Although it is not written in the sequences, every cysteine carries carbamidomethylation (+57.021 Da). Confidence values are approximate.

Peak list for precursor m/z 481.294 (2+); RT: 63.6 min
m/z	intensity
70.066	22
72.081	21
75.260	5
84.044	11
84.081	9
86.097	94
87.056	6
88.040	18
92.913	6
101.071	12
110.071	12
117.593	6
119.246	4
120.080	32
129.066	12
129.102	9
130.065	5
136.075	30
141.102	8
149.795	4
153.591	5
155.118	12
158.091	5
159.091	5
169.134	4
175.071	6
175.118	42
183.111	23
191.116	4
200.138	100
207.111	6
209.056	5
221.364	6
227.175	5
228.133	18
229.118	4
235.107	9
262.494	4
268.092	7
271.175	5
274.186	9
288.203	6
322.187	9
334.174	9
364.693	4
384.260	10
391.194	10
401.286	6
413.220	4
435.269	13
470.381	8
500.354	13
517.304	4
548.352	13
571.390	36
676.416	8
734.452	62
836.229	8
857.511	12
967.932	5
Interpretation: NLYAVLLR - 0.99
Modified residues: none; Calculated mass: 960.5757 Da; Share of listed intensity explained: 58%; Cleavages seen: 6 of 7; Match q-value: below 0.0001; From protein: Uncharacterized protein (NITMOv2_4591, A0A0K2GJ39); Location: 329-336; Residues the ladder does not order: N1-L2
Marked peaks:
70.066	22	?
72.081	21	Imm-V
75.260	5	?
84.044	11	?
84.081	9	?
86.097	94	Imm-L/I
87.056	6	a1
88.040	18	?
92.913	6	?
101.071	12	?
110.071	12	?
117.593	6	?
119.246	4	?
120.080	32	?
129.066	12	?
129.102	9	?
130.065	5	?
136.075	30	Imm-Y
141.102	8	?
149.795	4	?
153.591	5	?
155.118	12	?
158.091	5	y1-NH3
159.091	5	?
169.134	4	?
175.071	6	?
175.118	42	y1
183.111	23	?
191.116	4	?
200.138	100	a2
207.111	6	int. YA-CO
209.056	5	?
221.364	6	?
227.175	5	int. LL
228.133	18	b2
229.118	4	?
235.107	9	int. YA
262.494	4	?
268.092	7	?
271.175	5	y2-NH3
274.186	9	?
288.203	6	y2
322.187	9	?
334.174	9	int. YAV
364.693	4	?
384.260	10	y3-NH3
391.194	10	b3
401.286	6	y3
413.220	4	?
435.269	13	?
470.381	8	?
500.354	13	y4
517.304	4	?
548.352	13	?
571.390	36	y5
676.416	8	?
734.452	62	y6
836.229	8	?
857.511	12	?
967.932	5	?

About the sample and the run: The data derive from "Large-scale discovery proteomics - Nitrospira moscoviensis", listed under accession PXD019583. organism=Nitrospira moscoviensis. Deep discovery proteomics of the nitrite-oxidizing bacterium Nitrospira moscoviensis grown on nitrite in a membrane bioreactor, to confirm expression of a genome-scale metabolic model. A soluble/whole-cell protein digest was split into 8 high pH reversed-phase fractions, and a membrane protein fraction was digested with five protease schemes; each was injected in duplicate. Experimental condition: run type: fraction series; strain: M-1; genome: NZ_CP011801.1; material: cells; medium: NOB mineral salts medium with nitrite; setting: membrane bioreactor, steady state; extract: soluble protein fraction, high pH reversed-phase fractionated; fraction: high pH fraction 8. The proteins underwent trypsin digestion. What were the spectra measured on? Q Exactive.